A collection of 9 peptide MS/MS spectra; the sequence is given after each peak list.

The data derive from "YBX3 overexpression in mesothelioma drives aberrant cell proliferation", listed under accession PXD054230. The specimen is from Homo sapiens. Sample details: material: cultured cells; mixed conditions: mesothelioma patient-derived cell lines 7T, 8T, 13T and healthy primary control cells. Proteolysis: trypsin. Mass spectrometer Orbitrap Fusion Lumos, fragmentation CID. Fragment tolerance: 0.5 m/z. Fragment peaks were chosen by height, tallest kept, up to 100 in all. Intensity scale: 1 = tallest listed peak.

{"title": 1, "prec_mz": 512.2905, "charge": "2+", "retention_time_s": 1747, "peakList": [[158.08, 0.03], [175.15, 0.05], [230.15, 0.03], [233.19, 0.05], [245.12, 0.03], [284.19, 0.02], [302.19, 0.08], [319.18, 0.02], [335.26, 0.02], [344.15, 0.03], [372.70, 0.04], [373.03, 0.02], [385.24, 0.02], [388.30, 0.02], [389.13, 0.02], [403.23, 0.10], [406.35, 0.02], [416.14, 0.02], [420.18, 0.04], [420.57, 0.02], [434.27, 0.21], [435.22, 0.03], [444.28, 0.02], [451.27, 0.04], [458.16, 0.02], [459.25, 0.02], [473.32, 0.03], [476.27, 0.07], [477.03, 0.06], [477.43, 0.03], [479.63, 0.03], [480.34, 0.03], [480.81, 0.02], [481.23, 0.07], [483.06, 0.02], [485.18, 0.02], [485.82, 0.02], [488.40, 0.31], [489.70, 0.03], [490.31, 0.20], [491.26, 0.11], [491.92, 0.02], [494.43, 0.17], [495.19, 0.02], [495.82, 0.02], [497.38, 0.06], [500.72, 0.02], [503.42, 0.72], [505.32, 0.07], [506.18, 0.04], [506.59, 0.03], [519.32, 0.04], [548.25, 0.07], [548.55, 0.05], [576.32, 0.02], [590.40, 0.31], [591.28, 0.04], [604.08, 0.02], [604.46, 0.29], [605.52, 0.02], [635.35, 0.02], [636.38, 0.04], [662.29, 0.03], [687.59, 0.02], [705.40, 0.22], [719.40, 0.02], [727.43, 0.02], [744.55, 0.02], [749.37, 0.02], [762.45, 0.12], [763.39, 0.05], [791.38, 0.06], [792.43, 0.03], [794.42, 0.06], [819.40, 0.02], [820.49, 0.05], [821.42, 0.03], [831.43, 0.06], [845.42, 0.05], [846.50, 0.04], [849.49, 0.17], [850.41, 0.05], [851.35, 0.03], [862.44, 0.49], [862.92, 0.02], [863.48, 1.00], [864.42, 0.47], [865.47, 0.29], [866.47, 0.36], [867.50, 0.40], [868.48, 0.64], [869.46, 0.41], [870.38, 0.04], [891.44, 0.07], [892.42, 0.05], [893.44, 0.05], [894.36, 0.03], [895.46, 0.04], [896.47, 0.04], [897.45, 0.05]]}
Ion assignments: prec-H2O++ = 503.42 | y6 = 590.40 | b3 = 604.46 | b4 = 705.40 | b1 = 434.27 | b6 = 849.49 | b5 = 762.45 | y4-NH3 = 403.23 | y3-NH3 = 302.19 | b2 = 505.32 | b6-H2O = 831.43 | y1 = 175.15 | b6 M+1 = 850.41 | b5 M+1 = 763.39 | y4 = 420.18 | y6 M+1 = 591.28 | y5 = 519.32 | y2-NH3 = 245.12 | y1-NH3 = 158.08 | b1 M+1 = 435.22 | a3 = 576.32 | y3 = 319.18 | b3 M+1 = 605.52
Proposed sequence: (tmtpro)-EAVTGSR (0.99)

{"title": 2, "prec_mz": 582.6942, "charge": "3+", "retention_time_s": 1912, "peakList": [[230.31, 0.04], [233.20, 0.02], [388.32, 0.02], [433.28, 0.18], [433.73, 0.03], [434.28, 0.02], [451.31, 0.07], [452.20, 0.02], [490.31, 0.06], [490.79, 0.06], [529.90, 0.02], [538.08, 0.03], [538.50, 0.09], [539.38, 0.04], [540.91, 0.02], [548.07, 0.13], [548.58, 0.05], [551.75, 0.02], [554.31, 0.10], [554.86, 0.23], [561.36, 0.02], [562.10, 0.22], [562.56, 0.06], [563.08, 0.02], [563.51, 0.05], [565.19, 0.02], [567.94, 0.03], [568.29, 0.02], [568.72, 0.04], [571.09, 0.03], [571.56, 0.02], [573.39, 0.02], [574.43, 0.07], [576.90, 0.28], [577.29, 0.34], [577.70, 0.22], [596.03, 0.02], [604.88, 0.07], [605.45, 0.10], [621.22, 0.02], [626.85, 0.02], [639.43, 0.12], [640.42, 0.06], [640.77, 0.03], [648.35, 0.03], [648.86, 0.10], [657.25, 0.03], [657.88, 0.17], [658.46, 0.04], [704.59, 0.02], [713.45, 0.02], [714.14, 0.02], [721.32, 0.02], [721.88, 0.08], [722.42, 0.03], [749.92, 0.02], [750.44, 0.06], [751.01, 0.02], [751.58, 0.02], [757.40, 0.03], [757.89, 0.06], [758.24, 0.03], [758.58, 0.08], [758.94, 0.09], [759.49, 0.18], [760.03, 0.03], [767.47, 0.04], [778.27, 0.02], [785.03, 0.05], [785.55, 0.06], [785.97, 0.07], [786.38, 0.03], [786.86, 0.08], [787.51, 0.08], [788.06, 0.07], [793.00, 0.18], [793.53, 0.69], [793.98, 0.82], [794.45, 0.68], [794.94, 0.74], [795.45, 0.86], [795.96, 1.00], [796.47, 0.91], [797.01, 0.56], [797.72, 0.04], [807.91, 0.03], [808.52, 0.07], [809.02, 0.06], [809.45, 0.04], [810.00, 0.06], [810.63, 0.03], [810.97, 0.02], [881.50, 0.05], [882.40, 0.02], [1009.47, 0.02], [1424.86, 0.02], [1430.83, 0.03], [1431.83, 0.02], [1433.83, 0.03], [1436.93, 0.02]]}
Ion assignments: prec-H2O+++ = 576.90 | y6++ = 657.88 | y3 = 639.43 | b4++ = 554.31 | y2 = 538.50 | y1 = 451.31 | b5++ = 604.88 | y3 M+1 = 640.42 | y5 = 881.50 | y2 M+1 = 539.38 | y4 = 767.47 | y1 M+1 = 452.20 | y5 M+1 = 882.40
Proposed sequence: (tmtpro)-QK(tmtpro)NQTSK(tmtpro) (0.90)

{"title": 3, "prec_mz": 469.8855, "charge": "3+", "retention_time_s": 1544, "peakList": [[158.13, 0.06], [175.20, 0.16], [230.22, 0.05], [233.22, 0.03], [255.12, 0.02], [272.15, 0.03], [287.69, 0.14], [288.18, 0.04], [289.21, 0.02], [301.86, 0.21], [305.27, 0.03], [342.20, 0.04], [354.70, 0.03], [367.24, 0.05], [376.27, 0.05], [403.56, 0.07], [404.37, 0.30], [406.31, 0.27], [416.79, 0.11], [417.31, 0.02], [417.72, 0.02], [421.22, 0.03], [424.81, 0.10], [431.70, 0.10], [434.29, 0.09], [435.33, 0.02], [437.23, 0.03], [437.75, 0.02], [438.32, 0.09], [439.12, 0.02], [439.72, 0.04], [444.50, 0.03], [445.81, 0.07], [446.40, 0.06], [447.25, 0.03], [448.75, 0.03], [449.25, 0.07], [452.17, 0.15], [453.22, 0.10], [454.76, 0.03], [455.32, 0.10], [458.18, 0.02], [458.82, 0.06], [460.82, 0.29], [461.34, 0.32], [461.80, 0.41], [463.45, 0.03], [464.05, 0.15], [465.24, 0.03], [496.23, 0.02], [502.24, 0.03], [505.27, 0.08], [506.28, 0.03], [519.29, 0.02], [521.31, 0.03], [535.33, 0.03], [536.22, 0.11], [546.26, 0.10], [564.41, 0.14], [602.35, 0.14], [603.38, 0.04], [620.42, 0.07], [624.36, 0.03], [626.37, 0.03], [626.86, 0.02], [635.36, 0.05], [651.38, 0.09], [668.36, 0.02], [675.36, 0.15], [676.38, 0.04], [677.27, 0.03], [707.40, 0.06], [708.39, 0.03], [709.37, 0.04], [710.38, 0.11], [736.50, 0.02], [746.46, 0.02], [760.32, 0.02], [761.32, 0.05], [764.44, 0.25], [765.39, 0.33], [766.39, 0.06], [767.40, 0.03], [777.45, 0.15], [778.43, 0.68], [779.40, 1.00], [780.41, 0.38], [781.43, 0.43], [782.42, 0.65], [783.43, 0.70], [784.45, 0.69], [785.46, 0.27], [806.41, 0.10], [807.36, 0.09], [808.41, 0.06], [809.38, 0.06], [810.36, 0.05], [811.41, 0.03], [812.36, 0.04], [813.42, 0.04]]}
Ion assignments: b2++ = 301.86 | y1 = 175.20 | y5 = 675.36 | b2 = 602.35 | y6 = 806.41 | b4++ = 431.70 | y4 = 546.26 | y5 M+1 = 676.38 | b2 M+1 = 603.38 | y3 = 417.31
Proposed sequence: (tmtpro)-C(cam)HMEENQR (0.90)

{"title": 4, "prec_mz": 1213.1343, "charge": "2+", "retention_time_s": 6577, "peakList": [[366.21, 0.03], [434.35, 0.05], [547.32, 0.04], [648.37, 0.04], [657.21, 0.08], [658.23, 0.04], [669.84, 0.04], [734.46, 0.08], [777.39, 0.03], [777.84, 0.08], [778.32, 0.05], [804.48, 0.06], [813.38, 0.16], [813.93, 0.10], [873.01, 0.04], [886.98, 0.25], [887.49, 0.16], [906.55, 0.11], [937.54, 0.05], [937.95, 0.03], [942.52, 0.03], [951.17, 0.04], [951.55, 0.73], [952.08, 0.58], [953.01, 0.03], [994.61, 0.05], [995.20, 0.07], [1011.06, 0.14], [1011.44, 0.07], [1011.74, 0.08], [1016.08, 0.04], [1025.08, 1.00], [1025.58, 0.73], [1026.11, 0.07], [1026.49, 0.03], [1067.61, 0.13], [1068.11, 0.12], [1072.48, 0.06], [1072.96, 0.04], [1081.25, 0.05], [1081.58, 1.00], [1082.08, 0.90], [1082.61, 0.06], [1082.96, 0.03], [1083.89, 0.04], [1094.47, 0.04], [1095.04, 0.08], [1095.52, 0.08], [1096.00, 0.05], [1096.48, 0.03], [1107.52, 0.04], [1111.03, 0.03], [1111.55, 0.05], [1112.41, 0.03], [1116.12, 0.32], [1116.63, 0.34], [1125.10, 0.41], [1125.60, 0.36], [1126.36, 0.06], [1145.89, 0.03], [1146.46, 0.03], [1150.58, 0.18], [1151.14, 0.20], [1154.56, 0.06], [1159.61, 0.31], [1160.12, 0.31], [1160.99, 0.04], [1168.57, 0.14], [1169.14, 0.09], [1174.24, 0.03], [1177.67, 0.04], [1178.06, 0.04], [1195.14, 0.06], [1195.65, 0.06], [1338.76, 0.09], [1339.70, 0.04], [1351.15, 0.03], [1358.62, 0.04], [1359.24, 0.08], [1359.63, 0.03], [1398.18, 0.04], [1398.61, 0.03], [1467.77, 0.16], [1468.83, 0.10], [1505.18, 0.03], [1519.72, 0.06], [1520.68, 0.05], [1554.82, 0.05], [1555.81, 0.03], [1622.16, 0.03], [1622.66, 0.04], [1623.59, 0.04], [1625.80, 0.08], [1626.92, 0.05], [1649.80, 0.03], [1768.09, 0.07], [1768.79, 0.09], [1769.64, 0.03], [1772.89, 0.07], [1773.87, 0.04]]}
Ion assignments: b13++ = 1081.58 | b12++ = 1025.08 | b11++ = 951.55 | b14++ = 1125.10 | b10++ = 886.98 | b9++ = 813.38 | b7 = 1467.77 | b15++ = 1168.57 | b5 = 906.55 | b7 M+1 = 1468.83 | b6 = 1338.76 | b9 = 1625.80 | b10 = 1772.89 | y11 = 1519.72 | b8 = 1554.82 | y11 M+1 = 1520.68 | b9 M+1 = 1626.92 | b1 = 434.35 | b3 = 648.37 | b2 = 547.32 | b6 M+1 = 1339.70 | b10 M+1 = 1773.87 | b8 M+1 = 1555.81 | b4 = 777.39
Proposed sequence: (tmtpro)-ELTEEK(tmtpro)ESAFEFLSSA (0.99)

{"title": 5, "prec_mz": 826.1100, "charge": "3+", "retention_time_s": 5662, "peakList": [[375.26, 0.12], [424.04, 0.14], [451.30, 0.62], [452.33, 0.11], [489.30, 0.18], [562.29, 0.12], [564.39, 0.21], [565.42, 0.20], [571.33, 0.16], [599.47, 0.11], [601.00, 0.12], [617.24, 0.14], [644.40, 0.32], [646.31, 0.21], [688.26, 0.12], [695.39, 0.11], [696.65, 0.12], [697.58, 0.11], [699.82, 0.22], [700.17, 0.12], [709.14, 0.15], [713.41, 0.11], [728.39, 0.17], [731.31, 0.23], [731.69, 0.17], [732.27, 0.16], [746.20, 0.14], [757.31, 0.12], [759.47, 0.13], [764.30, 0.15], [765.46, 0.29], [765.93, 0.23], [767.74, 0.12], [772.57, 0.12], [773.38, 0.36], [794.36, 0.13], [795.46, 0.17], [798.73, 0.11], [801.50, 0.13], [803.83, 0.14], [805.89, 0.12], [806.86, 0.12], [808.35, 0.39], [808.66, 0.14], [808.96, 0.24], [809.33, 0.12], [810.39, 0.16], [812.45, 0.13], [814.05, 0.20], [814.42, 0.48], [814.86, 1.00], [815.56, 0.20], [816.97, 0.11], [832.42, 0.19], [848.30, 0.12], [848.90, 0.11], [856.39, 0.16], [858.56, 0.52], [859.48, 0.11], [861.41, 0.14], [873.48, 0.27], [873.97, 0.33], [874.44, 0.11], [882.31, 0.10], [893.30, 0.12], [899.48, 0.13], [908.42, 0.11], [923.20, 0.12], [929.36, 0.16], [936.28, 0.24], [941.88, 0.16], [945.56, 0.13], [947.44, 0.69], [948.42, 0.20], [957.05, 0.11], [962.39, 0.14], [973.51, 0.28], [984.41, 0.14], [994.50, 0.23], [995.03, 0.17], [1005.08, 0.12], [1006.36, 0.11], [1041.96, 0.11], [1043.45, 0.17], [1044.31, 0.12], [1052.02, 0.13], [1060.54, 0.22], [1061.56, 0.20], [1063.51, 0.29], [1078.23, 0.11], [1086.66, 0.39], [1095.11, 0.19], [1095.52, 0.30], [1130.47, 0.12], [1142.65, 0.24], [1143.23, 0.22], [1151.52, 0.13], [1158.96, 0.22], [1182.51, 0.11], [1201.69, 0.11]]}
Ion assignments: y8 = 947.44 | b5 = 858.56 | y7-H2O or b12-H2O++ = 814.42 | b7 = 1086.66 | b13++ = 873.97 | b9++ = 644.40 | b11++ = 765.46 | b6 = 973.51 | y6 = 731.31 | b15++ = 994.50 | y9 = 1060.54 | b3 = 646.31 | y8 M+1 = 948.42 | y7 = 832.42 | b17++ = 1095.11 | y4 = 489.30 | y5 = 617.24 | b4 = 759.47 | y3 = 375.26
Proposed sequence: (tmtpro)-DILLVDLNSEIDTNQNSLR (0.99)

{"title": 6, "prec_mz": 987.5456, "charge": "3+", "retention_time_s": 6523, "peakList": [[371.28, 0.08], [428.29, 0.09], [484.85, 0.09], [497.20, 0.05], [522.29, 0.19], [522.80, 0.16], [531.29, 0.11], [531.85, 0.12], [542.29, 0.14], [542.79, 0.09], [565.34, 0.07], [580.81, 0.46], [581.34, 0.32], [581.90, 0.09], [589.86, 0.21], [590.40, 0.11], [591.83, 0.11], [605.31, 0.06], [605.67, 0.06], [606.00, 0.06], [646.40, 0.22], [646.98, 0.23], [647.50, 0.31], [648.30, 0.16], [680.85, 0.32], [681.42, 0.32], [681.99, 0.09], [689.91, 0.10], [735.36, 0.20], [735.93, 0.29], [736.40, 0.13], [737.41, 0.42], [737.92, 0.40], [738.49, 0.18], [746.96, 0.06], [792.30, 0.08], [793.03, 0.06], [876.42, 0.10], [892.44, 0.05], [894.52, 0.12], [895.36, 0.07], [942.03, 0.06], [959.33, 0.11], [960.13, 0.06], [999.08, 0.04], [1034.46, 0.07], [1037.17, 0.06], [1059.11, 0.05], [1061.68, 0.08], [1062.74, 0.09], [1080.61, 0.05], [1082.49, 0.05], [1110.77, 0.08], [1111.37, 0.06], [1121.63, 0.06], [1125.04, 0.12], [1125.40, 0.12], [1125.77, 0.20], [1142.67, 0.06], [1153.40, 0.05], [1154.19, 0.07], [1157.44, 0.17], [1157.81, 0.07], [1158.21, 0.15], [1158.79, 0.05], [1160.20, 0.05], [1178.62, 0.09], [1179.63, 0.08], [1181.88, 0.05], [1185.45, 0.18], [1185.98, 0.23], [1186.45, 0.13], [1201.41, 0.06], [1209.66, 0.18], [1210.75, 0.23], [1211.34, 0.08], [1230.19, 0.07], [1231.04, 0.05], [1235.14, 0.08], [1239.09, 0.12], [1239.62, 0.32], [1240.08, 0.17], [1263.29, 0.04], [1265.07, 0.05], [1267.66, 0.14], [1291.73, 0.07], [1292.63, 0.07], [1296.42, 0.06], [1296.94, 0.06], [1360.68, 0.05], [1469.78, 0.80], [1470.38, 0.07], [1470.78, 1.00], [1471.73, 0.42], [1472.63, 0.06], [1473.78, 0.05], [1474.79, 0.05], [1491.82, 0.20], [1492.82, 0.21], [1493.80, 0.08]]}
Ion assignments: y10 = 1469.78 | b11-H2O++ = 737.41 | b10-H2O++ = 680.85 | b3 = 647.50 | b11 M+1 = 1492.82 | b11 = 1491.82 | y10++ = 735.36 | y8 = 1209.66 | b3 M+1 = 648.30 | y5 = 894.52 | b10++ = 689.91 | b13++ or y5-H2O = 876.42 | b8 = 1178.62 | b8 M+1 = 1179.63 | b9 = 1291.73 | b9 M+1 = 1292.63 | y2 = 565.34 | y5 M+1 = 895.36 | y18++ = 1157.81 | y8++ = 605.31 | b10-H2O = 1360.68
Proposed sequence: (tmtpro)-NVEPFTSVLSLPYPFASEINK(tmtpro) (0.90)

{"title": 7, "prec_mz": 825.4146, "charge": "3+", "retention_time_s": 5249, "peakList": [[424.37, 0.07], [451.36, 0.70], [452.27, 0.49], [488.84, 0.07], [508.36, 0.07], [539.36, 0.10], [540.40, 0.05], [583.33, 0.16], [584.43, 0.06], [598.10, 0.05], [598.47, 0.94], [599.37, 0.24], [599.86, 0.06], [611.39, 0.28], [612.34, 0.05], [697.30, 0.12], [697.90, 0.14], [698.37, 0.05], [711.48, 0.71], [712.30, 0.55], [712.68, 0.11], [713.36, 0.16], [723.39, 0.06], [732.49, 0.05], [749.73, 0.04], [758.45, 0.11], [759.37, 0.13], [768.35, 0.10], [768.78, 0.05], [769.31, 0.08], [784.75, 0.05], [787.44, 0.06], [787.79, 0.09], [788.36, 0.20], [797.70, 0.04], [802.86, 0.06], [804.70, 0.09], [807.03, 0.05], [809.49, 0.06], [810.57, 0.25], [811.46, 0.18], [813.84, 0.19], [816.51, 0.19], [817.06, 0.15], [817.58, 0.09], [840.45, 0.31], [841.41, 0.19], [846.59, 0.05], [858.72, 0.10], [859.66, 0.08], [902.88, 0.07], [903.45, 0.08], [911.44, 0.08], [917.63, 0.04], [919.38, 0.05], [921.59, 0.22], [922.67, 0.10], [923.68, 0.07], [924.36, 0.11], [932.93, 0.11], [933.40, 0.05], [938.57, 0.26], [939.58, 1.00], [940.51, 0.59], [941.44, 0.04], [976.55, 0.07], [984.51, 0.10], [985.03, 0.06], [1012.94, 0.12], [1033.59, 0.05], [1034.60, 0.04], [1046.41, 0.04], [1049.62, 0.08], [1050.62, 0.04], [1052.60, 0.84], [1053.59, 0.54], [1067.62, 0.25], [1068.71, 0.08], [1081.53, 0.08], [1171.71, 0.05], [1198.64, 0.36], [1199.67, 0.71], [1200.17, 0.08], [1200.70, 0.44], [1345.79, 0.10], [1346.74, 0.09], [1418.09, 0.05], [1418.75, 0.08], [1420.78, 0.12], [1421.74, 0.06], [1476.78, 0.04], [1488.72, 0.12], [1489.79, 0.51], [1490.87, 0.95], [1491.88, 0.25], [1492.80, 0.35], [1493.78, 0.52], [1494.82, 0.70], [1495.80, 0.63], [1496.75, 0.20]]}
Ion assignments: y1 = 451.36 | y2 = 611.39 | y4 = 921.59 | b11++ = 697.30 | b15++ = 1012.94 | b14++ = 932.93 | y3 = 758.45 | y4 M+1 = 922.67 | b12-H2O++ = 768.35 | b2 = 539.36 | y4-H2O = 903.45 | y5 = 1081.53 | b6 = 976.55 | y2 M+1 = 612.34 | b7 = 1033.59 | b2 M+1 = 540.40 | b7 M+1 = 1034.60
Proposed sequence: (tmtpro)-SFPLNLGGSDTC(cam)YFC(cam)K(tmtpro) (0.90)

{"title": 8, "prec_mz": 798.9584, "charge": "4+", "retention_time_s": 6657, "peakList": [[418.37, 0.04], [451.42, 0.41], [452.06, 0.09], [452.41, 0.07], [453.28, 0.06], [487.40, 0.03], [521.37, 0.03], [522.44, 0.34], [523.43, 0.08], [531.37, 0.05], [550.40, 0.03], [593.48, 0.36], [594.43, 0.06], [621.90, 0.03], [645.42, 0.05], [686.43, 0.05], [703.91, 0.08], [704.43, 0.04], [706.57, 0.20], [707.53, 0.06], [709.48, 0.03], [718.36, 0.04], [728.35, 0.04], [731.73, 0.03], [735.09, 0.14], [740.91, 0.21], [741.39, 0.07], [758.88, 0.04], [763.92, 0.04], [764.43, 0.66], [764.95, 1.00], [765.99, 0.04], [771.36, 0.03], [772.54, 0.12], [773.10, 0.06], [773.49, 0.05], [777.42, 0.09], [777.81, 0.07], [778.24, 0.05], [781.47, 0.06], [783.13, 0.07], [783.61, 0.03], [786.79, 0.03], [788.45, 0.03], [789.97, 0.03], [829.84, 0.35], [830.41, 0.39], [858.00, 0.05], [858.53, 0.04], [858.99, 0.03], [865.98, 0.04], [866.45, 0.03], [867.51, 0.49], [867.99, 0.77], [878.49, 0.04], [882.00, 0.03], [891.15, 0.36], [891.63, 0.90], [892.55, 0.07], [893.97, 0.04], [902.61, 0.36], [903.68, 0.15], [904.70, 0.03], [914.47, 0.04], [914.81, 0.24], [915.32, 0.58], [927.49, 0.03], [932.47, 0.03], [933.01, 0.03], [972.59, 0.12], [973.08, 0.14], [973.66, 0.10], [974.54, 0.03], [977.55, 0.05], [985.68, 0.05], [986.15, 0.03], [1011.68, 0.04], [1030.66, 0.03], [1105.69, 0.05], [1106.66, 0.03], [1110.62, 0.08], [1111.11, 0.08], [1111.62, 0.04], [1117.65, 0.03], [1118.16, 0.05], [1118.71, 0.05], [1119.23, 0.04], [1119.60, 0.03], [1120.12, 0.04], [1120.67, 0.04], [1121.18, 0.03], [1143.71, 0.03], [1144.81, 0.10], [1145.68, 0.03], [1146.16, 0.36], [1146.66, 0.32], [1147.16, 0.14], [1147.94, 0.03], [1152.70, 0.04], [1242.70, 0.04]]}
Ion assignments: b19+++ = 891.63 | b18+++ = 867.51 | y1 = 451.42 | b15++ = 1146.16 | y3 = 593.48 | y6 = 902.61 | b17+++ = 829.84 | y2 = 522.44 | b14+++ or y15+++ = 740.91 | y4 = 706.57 | y6 M+1 = 903.68 | y7 = 973.66 | y6++ = 452.06 | y10++ or b7++ = 703.91 | b14++ or y15++ = 1110.62 | y2 M+1 = 523.43 | y4 M+1 = 707.53 | y3 M+1 = 594.43 | b3 = 718.36
Proposed sequence: (tmtpro)-EFHQAGK(tmtpro)PIGLC(cam)C(cam)IAPVLAAK(tmtpro) (0.99)

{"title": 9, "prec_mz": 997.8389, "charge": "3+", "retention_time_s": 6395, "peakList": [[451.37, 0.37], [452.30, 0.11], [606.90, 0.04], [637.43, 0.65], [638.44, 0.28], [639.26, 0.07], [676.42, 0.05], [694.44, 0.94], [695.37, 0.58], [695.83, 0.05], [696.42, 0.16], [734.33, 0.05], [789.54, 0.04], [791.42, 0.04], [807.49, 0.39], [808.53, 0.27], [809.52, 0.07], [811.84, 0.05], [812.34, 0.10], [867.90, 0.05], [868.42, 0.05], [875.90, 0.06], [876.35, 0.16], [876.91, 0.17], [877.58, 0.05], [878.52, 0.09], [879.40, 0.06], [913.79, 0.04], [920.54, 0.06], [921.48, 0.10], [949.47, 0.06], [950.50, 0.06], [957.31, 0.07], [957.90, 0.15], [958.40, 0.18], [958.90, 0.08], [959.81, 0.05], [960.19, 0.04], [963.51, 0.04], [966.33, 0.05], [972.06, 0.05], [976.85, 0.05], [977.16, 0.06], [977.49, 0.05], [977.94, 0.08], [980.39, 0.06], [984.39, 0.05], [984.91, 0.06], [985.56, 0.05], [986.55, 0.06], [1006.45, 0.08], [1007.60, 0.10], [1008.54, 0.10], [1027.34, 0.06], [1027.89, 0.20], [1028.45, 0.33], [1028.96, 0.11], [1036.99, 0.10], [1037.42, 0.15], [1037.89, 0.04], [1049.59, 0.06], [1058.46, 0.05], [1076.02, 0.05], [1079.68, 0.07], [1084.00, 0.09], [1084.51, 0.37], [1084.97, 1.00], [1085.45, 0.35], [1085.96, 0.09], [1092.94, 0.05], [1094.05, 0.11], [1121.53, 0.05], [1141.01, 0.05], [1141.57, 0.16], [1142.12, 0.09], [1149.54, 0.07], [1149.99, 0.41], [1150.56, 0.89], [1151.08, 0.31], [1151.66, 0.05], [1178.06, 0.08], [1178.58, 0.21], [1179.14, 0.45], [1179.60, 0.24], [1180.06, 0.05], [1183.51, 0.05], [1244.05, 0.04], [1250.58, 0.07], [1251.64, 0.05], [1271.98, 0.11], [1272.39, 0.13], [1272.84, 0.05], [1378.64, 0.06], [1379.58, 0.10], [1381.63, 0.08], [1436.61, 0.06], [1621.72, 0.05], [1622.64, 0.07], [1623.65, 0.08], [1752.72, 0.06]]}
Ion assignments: y3 = 694.44 | y2 = 637.43 | b17++ = 1149.99 | y4 = 807.49 | y1 = 451.37 | y2 M+1 = 638.44 | b12++ = 876.35 | b13++ = 957.90 | y1 M+1 = 452.30 | y6 = 1007.60 | b16-H2O++ = 1084.00 | b5 = 878.52 | b6 = 1006.45 | b5 M+1 = 879.40 | b9 = 1378.64 | y5 = 920.54 | b11 = 1621.72 | y3-H2O = 676.42 | b7 = 1121.53 | y4-H2O = 789.54
Proposed sequence: (tmtpro)-AMEELQDQEGWEYASLIGWK(tmtpro) (0.99)